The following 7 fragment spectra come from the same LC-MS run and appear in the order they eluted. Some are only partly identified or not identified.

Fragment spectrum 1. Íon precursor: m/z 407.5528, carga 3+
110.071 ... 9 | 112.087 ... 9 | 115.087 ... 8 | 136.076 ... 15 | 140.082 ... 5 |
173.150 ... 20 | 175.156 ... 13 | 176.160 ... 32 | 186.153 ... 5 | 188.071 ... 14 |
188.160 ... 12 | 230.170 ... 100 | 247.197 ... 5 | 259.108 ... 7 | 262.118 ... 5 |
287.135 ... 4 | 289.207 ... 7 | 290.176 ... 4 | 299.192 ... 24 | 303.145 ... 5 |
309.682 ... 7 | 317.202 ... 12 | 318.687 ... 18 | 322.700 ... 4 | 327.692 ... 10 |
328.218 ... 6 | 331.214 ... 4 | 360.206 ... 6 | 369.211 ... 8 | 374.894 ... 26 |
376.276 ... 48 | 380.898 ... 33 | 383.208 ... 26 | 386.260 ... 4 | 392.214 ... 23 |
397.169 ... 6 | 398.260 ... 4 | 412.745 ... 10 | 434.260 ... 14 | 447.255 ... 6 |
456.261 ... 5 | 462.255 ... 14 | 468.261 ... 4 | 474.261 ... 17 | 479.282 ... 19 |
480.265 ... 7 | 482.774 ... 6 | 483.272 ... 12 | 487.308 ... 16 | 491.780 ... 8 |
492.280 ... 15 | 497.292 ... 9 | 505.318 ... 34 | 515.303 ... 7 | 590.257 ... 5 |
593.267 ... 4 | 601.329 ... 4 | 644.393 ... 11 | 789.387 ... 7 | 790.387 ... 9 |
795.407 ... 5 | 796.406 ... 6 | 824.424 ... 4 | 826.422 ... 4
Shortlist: no confident match

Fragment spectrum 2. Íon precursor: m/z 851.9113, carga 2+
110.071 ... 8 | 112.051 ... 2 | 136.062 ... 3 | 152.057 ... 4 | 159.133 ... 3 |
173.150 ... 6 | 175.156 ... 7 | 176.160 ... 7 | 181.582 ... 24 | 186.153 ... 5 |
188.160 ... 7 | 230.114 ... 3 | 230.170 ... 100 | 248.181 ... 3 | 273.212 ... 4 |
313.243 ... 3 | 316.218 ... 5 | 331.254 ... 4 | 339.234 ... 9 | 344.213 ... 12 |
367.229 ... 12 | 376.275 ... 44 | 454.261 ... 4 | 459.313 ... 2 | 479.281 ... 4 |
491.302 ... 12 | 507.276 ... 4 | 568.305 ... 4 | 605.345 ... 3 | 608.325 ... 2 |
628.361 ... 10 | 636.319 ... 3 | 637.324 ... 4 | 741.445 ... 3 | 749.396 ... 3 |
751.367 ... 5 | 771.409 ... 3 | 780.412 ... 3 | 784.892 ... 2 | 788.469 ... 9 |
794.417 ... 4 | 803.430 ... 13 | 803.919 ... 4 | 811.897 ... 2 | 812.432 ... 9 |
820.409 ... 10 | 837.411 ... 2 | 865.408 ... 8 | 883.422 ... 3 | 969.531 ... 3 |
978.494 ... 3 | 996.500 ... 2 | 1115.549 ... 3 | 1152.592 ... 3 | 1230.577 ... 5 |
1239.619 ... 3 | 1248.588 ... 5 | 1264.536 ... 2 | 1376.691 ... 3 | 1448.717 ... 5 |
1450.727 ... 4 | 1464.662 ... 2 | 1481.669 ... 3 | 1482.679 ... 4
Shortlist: {"(+229.16)-NYENNSM(+15.99)NDK(+229.16)": 0.55, "none of these": 0.45}
Peak identities: 230.170 -> cleaved tag, 376.275 -> y1+, 491.302 -> y2+, 344.213 -> b1+, 316.218 -> a1+, 479.281 -> a2+, 507.276 -> b2+, 636.319 -> b3+, 605.345 -> y3+, 608.325 -> a3+

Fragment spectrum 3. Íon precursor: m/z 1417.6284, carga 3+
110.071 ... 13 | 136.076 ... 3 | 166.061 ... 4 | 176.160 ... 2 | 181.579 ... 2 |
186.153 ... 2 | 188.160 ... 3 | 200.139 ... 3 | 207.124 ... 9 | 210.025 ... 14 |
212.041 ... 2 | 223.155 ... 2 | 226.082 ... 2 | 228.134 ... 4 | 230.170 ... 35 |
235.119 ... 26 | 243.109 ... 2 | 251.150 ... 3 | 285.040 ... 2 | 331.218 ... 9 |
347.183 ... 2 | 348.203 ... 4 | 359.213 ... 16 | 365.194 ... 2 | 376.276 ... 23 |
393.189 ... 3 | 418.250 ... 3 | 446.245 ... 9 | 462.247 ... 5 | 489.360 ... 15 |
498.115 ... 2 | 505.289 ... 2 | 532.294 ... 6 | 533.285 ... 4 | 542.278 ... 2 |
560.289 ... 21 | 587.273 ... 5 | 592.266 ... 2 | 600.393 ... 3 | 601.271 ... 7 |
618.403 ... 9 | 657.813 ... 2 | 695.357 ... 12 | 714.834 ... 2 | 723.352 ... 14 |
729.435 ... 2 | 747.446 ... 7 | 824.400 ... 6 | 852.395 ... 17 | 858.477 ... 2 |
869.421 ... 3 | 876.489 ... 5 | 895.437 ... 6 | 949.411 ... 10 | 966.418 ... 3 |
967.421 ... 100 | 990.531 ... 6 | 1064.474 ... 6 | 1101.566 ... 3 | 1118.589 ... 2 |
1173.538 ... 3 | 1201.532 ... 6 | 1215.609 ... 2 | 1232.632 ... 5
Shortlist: none found

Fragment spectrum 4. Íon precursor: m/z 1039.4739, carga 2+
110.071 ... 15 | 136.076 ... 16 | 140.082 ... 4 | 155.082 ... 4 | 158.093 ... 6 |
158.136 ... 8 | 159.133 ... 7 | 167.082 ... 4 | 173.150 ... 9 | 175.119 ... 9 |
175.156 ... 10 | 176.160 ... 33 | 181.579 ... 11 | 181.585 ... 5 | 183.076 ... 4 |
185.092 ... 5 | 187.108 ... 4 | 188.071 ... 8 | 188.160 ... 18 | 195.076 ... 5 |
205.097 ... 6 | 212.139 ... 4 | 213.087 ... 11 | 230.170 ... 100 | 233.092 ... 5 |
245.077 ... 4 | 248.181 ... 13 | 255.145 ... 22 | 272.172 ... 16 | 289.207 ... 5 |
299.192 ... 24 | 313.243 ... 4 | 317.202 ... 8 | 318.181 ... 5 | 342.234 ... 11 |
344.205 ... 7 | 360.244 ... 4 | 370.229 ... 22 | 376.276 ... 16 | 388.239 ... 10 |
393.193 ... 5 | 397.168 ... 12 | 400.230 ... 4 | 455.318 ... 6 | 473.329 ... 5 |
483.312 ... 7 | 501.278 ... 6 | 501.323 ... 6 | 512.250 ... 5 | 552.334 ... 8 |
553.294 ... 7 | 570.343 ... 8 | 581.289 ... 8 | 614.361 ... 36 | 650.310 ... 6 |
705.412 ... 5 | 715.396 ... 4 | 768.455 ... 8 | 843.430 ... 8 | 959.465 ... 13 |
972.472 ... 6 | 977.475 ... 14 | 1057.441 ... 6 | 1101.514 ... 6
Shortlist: unidentified

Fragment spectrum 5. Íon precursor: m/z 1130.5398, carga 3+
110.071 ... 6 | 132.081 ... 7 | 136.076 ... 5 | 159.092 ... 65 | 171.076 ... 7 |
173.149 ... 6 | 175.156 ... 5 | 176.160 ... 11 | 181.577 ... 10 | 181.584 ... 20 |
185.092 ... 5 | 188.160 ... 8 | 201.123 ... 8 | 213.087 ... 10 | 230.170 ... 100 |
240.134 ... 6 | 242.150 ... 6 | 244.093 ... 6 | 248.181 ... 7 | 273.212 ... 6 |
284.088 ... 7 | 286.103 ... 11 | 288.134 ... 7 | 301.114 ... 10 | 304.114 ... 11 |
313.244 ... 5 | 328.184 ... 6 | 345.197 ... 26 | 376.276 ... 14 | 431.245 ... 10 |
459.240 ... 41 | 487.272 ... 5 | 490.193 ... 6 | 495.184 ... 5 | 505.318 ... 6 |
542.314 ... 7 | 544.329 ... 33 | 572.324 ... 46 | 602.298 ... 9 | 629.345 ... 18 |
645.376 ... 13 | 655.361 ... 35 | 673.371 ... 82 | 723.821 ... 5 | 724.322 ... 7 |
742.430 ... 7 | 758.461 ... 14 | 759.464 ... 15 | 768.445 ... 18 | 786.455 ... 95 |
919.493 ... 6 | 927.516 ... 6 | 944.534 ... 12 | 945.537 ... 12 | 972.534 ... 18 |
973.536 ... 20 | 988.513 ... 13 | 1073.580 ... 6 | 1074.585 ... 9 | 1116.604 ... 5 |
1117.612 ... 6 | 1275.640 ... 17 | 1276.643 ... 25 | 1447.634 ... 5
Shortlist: none found

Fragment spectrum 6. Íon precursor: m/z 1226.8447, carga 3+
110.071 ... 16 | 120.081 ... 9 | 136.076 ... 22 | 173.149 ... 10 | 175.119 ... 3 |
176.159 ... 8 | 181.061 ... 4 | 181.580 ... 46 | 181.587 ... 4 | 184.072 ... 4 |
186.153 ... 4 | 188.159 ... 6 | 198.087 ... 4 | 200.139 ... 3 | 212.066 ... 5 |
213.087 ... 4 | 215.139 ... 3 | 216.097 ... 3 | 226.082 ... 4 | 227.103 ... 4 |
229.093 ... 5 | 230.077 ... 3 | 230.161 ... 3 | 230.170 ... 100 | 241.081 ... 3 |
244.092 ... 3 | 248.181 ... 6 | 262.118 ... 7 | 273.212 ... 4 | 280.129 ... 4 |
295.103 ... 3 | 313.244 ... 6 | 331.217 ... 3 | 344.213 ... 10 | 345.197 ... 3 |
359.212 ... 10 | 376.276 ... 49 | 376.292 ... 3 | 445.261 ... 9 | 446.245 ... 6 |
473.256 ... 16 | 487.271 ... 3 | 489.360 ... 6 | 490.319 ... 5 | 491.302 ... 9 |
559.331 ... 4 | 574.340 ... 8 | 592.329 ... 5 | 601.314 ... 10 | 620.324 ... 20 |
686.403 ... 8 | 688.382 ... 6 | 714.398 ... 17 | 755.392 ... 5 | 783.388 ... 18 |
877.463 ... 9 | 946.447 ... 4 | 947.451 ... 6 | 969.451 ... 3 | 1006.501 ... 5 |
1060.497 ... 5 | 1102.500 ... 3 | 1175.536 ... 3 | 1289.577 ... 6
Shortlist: {"(+229.16)-NEFYYNNNINTENNFNFNDS(+79.97)DNT(+79.97)DK(+229.16)": 0.75, "(+229.16)-NEFYYNNNINT(+79.97)ENNFNFNDSDNT(+79.97)DK(+229.16)": 0.10}
Same sequence; the site is what is uncertain.
Peak identities, assuming the first: 230.170 -> cleaved tag, 376.276 -> y1+, 136.076 -> Imm-Y, 620.324 -> b3+, 783.388 -> b4+, 473.256 -> b2+, 344.213 -> b1+, 120.081 -> Imm-F, 445.261 -> a2+, 491.302 -> y2+, 574.340 -> y3-H3PO4+, 688.382 -> y4-H3PO4+, 755.392 -> a4+, 1060.497 -> b6+, 592.329 -> a3+, 946.447 -> b5+

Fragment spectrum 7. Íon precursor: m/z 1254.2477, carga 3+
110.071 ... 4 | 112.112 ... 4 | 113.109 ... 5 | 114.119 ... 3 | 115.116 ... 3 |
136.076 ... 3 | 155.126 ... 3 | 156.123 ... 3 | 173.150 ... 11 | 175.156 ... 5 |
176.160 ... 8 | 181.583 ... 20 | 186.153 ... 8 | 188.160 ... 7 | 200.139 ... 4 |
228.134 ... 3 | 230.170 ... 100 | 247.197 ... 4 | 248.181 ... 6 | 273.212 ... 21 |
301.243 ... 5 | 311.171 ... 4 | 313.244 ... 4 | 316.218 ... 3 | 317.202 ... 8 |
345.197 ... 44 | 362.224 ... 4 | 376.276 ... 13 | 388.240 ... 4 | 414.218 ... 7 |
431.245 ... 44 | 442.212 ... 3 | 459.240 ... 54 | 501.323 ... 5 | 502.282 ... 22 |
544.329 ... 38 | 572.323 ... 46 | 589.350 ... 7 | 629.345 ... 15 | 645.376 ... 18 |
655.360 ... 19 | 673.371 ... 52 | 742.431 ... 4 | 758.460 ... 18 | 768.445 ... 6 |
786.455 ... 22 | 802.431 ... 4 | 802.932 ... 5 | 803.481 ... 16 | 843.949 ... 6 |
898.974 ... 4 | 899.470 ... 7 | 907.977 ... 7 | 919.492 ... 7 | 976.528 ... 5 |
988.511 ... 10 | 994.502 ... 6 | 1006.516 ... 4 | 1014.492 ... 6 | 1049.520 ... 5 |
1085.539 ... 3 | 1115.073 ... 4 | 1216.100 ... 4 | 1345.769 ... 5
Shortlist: none found

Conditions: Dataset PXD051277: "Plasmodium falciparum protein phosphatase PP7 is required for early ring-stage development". The sample under study is from Plasmodium falciparum 3D7. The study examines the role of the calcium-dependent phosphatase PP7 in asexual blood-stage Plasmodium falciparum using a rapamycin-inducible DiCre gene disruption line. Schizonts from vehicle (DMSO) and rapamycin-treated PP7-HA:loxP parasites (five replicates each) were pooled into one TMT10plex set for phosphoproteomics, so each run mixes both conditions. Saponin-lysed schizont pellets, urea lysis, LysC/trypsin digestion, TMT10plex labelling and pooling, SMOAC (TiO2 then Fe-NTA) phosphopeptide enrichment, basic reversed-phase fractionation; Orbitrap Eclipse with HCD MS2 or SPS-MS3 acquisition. The sample: strain: 3D7 DiCre PP7-HA:loxP; material: schizonts (saponin-lysed parasite pellet); medium: RPMI 1640 with Albumax II in human erythrocytes; extract: SMOAC phosphopeptide enrichment, basic reversed-phase fractionation; tmt channels: vehicle (DMSO) vs rapamycin-induced PP7 disruption, 5 each; fraction: fraction 4. The proteins underwent trypsin digestion. Which instrument and fragmentation? Orbitrap Eclipse and HCD.